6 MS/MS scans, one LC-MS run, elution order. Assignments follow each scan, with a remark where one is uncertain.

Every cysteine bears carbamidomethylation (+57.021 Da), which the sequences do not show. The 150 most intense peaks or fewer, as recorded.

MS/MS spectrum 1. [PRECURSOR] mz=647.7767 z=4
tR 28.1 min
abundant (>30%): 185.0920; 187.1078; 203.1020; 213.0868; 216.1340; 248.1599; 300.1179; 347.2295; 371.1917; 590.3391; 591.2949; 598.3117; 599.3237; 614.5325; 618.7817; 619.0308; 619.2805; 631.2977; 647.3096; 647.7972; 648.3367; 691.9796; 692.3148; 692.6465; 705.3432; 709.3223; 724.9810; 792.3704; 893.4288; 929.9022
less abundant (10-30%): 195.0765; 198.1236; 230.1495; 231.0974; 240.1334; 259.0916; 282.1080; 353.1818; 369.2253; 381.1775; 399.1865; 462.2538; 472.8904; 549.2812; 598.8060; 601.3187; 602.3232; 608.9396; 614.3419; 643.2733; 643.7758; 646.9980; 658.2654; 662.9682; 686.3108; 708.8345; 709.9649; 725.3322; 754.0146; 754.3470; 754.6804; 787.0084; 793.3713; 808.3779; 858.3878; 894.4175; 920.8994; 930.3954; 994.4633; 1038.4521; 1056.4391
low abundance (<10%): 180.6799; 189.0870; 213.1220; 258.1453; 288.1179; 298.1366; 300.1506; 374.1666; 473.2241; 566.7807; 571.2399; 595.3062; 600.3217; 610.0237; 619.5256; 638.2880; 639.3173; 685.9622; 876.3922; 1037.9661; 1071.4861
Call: ETSVSKEDT[Phospho]DHEEKTSNEDVTK
Confidence: 60%
Other possibilities: ETSVSKEDTDHEEKT[Phospho]SNEDVTK - 20%; ETS[Phospho]VSKEDTDHEEKTSNEDVTK - 10%
Fragment assignments, assuming the first: 203.1020 (a2), 213.0868 (b2-H2O), 230.1495 (y2-H2O), 231.0974 (b2), 248.1599 (y2), 300.1179 (b3-H2O), 347.2295 (y3), 399.1865 (b4-H2O), 462.2538 (y4), 472.8904 (y12+++), 473.2241 (y12+++ isotope), 566.7807 (y10-H2O++), 591.2949 (y5), 631.2977 (y11-H2O++), 643.2733 (prec-H2O++++), 705.3432 (y6), 708.8345 (y12++), 792.3704 (y7), 793.3713 (y7 isotope), 858.3878 (b8-H2O), 876.3922 (b8), 893.4288 (y8), 929.9022 (y16-H3PO4++)

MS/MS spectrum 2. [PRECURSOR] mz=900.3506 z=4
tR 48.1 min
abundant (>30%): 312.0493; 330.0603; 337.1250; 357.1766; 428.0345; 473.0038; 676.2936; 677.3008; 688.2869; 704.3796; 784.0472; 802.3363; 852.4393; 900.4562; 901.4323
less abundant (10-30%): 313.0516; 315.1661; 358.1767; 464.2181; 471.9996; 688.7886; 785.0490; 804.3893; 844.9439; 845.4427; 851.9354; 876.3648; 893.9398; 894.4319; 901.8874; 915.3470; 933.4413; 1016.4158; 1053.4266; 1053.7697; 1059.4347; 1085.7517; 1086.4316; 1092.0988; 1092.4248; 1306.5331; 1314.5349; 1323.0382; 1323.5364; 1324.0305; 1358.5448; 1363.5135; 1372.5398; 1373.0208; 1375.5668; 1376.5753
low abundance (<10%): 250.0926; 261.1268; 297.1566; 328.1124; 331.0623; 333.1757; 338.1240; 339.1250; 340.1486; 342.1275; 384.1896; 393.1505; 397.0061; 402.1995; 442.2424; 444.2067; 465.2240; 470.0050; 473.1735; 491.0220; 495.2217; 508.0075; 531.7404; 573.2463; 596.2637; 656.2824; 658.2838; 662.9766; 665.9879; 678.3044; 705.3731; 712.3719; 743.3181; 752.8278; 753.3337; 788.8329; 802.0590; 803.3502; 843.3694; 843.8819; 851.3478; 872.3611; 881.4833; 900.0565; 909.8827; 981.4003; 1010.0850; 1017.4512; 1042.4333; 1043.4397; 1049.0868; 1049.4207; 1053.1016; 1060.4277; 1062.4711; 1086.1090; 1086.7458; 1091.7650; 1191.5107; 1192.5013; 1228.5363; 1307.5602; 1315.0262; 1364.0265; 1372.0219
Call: NLESEGKPEDEGS[Phospho]TEDEAKS[Phospho]DEEEKPDMEGK
Confidence: 65%
Other possibilities: NLESEGKPEDEGST[Phospho]EDEAKS[Phospho]DEEEKPDMEGK - 35%
Fragment assignments, assuming the first: 315.1661 (y3-H2O), 333.1757 (y3), 340.1486 (b3-NH3), 342.1275 (internal PED), 357.1766 (b3), 358.1767 (b3 isotope), 402.1995 (internal SEGK), 444.2067 (b4), 464.2181 (y4), 465.2240 (y4 isotope), 531.7404 (y9++), 573.2463 (b5), 596.2637 (y10++), 658.2838 (y6-H2O), 676.2936 (y6), 677.3008 (y6 isotope), 678.3044 (y6 2nd isotope), 688.2869 (y12-H3PO4++), 688.7886 (y12-H3PO4++ isotope), 804.3893 (y7), 909.8827 (y16-H3PO4++), 933.4413 (y8), 1062.4711 (y9), 1191.5107 (y10), 1228.5363 (b11), 1306.5331 (y11), 1372.0219 (y24-H3PO4++), 1375.5668 (y12-H3PO4), 1376.5753 (y12-H3PO4 isotope)

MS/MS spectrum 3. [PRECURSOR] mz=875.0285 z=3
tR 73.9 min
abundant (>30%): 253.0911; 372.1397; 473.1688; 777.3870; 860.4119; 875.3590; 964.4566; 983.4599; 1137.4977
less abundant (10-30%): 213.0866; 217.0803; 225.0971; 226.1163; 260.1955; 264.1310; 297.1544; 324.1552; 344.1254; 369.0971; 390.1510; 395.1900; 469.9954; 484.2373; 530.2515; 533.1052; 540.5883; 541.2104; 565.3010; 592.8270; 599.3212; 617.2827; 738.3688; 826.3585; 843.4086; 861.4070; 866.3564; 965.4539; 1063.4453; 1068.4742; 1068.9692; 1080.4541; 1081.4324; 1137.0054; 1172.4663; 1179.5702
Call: DHHSTHYRAS[Phospho]EEEPEYGEEIK
Confidence: 40%
Other possibilities: DHHS[Phospho]THYRASEEEPEYGEEIK - 35%; DHHST[Phospho]HYRASEEEPEYGEEIK - 15%
Fragment assignments, assuming the first: 225.0971 (a2), 253.0911 (b2), 260.1955 (y2), 372.1397 (b3-H2O), 390.1510 (b3), 738.3688 (y6), 964.4566 (y8), 965.4539 (y8 isotope), 1068.4742 (y18-H3PO4++), 1068.9692 (y18-H3PO4++ isotope), 1137.0054 (y19-H3PO4++), 1137.4977 (y19-H3PO4++ isotope)

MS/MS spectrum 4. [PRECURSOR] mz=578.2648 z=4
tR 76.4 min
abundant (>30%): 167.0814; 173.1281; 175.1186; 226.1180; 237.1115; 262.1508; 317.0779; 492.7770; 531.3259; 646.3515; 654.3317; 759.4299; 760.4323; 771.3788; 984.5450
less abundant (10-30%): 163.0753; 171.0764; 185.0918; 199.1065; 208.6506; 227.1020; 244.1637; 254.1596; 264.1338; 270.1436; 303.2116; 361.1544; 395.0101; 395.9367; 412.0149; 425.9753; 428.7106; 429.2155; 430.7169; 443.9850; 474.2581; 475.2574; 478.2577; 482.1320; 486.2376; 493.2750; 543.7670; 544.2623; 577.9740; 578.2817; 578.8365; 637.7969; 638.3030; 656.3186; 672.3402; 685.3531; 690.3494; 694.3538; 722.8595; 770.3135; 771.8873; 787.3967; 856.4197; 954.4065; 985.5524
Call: TS[Phospho]PLKDNPS[Phospho]PEPQLDDIKR
Confidence: 85%
Other possibilities: T[Phospho]SPLKDNPS[Phospho]PEPQLDDIKR - 5%
Fragment assignments, assuming the first: 171.0764 (b2-H3PO4), 175.1186 (y1), 208.6506 (y3++), 303.2116 (y2), 492.7770 (y8++), 493.2750 (y8++ isotope), 531.3259 (y4), 646.3515 (y5), 759.4299 (y6), 760.4323 (y6 isotope), 984.5450 (y8), 985.5524 (y8 isotope)

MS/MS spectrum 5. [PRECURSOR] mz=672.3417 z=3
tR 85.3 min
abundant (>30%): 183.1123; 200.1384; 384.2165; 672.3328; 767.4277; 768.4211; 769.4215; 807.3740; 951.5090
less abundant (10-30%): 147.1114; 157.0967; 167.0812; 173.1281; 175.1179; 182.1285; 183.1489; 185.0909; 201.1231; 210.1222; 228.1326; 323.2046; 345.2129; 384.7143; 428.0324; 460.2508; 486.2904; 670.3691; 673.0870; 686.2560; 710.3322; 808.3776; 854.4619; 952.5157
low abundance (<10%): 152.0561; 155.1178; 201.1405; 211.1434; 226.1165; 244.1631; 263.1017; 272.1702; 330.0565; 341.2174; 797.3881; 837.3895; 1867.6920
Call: LSPSKSPSLS[Phospho]PSPPSPLEK
Confidence: 40%
Other possibilities: LSPSKS[Phospho]PSLSPSPPSPLEK - 30%; LSPSKSPS[Phospho]LSPSPPSPLEK - 15%; other - 15%
Fragment assignments, assuming the first: 147.1114 (y1), 173.1281 (a2), 183.1123 (b2-H2O), 201.1231 (b2), 384.2165 (y7++), 384.7143 (y7++ isotope), 486.2904 (y4), 670.3691 (y6), 767.4277 (y7), 854.4619 (y8), 951.5090 (y9), 952.5157 (y9 isotope)

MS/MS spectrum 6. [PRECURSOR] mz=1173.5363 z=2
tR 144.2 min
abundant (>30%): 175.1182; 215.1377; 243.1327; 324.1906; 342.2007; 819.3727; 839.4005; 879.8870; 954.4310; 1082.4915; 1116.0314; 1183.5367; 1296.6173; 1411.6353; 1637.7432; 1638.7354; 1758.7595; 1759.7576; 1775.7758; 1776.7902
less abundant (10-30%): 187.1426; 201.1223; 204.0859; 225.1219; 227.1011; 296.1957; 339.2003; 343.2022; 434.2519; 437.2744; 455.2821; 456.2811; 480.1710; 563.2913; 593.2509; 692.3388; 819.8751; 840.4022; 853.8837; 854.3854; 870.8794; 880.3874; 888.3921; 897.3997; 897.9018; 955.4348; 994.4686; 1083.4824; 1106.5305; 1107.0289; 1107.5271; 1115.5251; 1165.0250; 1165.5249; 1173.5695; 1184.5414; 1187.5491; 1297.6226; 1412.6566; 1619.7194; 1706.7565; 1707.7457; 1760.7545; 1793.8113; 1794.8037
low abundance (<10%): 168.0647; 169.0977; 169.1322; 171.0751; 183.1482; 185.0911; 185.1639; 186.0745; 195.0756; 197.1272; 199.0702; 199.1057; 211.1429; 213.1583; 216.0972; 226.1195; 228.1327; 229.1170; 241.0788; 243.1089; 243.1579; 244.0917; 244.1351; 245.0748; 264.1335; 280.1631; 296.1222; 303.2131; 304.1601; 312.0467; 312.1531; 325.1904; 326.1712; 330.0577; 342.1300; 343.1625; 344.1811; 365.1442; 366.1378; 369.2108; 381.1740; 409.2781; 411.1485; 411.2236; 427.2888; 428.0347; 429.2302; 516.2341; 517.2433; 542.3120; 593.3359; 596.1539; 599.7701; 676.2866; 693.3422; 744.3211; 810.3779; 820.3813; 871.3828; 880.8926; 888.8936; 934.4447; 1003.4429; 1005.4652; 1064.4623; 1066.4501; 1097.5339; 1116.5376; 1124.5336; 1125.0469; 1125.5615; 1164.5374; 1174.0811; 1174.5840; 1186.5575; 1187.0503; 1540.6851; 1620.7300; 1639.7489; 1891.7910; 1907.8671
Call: ELVLSS[Phospho]PEDLTQDFEEMKR
Confidence: 99%
Other possibilities: n/a
Fragment assignments: 175.1182 (y1), 185.1639 (internal LV-CO), 199.1057 (internal PE-CO), 201.1223 (internal LS), 213.1583 (internal LV), 215.1377 (a2), 216.0972 (internal QD-CO), 225.1219 (b2-H2O), 227.1011 (internal PE), 229.1170 (internal DL), 243.1327 (b2), 244.0917 (internal QD), 244.1351 (b2 isotope), 245.0748 (internal ED), 303.2131 (y2), 324.1906 (b3-H2O), 325.1904 (b3-H2O isotope), 342.1300 (internal PED), 342.2007 (b3), 343.2022 (b3 isotope), 427.2888 (a4), 434.2519 (y3), 437.2744 (b4-H2O), 455.2821 (b4), 542.3120 (b5), 563.2913 (y4), 692.3388 (y5), 693.3422 (y5 isotope), 810.3779 (y13-H2O++), 819.3727 (y13++), 819.8751 (y13++ isotope), 820.3813 (y13++ 2nd isotope), 839.4005 (y6), 840.4022 (y6 isotope), 853.8837 (y14-H3PO4++), 854.3854 (y14-H3PO4++ isotope), 897.3997 (y15-H3PO4++), 897.9018 (y15-H3PO4++ isotope), 954.4310 (y7), 955.4348 (y7 isotope), 1064.4623 (y8-H2O), 1082.4915 (y8), 1124.5336 (prec-H3PO4++), 1164.5374 (prec-H2O++), 1165.0250 (prec-NH3++), 1165.5249 (prec-NH3++ isotope), 1183.5367 (y9), 1184.5414 (y9 isotope), 1296.6173 (y10), 1297.6226 (y10 isotope), 1411.6353 (y11), 1540.6851 (y12), 1619.7194 (y13-H2O), 1620.7300 (y13-H2O isotope), 1637.7432 (y13), 1638.7354 (y13 isotope), 1639.7489 (y13 2nd isotope), 1706.7565 (y14-H3PO4), 1707.7457 (y14-H3PO4 isotope), 1793.8113 (y15-H3PO4), 1794.8037 (y15-H3PO4 isotope), 1891.7910 (y15)

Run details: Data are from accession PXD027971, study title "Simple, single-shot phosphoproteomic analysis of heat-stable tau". The study covers Macaca mulatta and Rattus norvegicus. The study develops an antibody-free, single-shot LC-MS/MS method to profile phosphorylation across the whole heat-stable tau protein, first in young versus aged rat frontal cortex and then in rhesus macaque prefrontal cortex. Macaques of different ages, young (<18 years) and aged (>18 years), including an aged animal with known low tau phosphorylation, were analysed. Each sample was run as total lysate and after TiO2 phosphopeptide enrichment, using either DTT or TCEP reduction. Conditions of this sample: material: dorsolateral prefrontal cortex; time: 7 years of age; age group: young; extract: heat-stable fraction, TiO2 phosphopeptide enrichment. Protease used: trypsin. Spectra from Q Exactive.